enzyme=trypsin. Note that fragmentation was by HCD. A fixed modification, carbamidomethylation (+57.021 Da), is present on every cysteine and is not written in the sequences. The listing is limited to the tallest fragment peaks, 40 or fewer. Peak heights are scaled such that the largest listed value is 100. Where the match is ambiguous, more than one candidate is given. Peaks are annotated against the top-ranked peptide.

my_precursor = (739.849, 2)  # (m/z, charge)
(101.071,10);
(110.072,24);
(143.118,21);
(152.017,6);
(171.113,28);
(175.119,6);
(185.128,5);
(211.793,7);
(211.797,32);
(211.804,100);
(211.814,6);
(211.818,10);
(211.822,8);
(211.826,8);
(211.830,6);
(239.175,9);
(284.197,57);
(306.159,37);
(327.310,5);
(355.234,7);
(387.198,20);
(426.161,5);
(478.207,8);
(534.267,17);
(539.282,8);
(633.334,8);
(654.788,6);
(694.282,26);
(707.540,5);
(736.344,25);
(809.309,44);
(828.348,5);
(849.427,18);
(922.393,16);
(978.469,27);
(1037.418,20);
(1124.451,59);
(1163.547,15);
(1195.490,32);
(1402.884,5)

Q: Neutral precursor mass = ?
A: From (m/z − 1.00728) × 2 we get 1477.683 Da.

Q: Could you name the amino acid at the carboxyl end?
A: Arginine, written R.

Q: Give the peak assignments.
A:
y1 +R	175.119
y2 +M	306.159
y4 +GD	478.207
y6 +TD	694.282
y7 +N(deam)	809.309
y8 +L	922.393
y9 +D	1037.418
y10 +S	1124.451
y11 +A	1195.490
y12 2+ +L	654.788
b2 +GL	171.113
b3 +L	284.197
b4 +A	355.234
b6-H2O	539.282
a2	143.118
internal-LA	185.128

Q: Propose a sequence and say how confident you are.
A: GLLASDLN(deam)TDGDMR, firm